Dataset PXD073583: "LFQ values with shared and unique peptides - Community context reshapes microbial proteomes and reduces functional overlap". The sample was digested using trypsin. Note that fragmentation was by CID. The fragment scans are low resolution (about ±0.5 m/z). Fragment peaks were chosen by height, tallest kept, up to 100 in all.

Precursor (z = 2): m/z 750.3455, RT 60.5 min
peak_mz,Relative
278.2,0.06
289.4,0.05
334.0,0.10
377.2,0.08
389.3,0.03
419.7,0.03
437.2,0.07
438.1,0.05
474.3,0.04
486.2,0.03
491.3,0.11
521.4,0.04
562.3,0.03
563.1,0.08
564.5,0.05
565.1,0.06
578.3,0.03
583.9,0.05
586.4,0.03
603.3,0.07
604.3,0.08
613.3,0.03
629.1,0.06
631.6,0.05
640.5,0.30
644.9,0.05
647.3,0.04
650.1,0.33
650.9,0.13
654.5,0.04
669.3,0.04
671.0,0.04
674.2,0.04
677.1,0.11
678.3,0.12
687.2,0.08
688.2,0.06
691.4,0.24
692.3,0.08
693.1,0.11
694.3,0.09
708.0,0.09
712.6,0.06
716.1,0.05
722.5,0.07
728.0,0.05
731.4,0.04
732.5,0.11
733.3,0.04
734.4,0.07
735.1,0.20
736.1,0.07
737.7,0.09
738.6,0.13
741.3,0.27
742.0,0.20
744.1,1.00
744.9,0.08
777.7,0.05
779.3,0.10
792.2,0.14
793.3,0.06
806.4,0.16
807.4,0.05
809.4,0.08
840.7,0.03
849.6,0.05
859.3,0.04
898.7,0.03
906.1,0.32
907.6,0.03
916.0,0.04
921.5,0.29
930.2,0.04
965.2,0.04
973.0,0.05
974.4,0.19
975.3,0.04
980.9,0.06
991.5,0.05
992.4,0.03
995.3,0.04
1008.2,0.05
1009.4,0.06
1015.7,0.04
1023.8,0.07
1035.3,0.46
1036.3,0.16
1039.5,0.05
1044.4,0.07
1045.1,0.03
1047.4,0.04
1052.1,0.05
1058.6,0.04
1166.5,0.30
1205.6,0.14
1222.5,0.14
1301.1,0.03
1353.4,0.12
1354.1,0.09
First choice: YGLMNDDSLNVMK, near certain, 99%
PTMs: none
Theoretical neutral mass: 1498.6796 Da
Share of listed intensity explained: 34%
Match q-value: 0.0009
Source protein: beta-N-acetylhexosaminidase (SAMN02745229_01788, A0A1M5YXQ4)
Position in protein: 398-410
Species: Butyrivibrio fibrisolvens
Neutral mass: 1498.676 Da
Order taken from the database: Y1-G2, M12-K13
Fragment assignments: y9 (1035.3); y10 (1166.5); y11²⁺ (640.5); y8 (921.5); precursor-H2O²⁺ (741.3); y6 (691.4); y9 iso1 (1036.3); y7 (806.4); b11 (1222.5); b7-NH3 (792.2); y4 (491.3); y3 (377.2); y5 (604.3); y6 iso1 (692.3); b7 (809.4); a4 (437.2); y2 (278.2); b9 (1009.4); b7-NH3 iso1 (793.3); b9-H2O (991.5); y7 iso1 (807.4); y4-NH3 (474.3); b5-NH3 (562.3); y5-H2O (586.4)